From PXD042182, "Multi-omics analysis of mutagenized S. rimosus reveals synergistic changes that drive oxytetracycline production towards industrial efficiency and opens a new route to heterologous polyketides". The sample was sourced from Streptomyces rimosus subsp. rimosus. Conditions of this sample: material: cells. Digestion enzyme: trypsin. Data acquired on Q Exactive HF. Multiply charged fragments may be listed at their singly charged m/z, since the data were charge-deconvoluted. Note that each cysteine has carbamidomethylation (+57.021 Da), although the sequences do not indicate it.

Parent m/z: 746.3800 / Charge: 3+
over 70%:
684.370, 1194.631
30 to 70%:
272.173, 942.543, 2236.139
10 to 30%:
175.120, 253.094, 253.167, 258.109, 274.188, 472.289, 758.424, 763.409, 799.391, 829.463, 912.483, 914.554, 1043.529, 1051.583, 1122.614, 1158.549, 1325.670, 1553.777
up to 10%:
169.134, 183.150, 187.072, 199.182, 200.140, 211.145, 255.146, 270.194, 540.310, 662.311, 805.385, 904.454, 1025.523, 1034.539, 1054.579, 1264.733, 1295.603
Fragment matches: y6 684.370, b10 1194.631, b8 942.543, y2 272.173, y4 472.289, y10 1158.549, b13 1553.777, b6 758.424, a8 914.554, b7 829.463, y7 799.391, b11 1325.670, y1 175.120, b2-NH3 253.167, y8 912.483, y9 1043.529, internal HD 253.094, y11 1295.603, internal PL-CO 183.150, internal DA 187.072, y9-H2O 1025.523, internal PL 211.145, b9++ 540.310, y2-NH3 255.146, b2 270.194
Interpretation: LRPLYDALHDMLDPDSIPR, probability 90%
PTMs: none; Elemental formula: C99H157N27O30S; Theoretical neutral mass: 2236.1310 Da; Precursor mass error: -5.7 ppm; Bonds covered: 12 of 18; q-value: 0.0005; Taxon: Streptomyces rimosus; Neutral mass: 2236.118 Da; Cleavage: one end was not made by the enzyme; Residues whose order the peaks leave open: L1-R2, P3-D6, P14-D15, S16-I17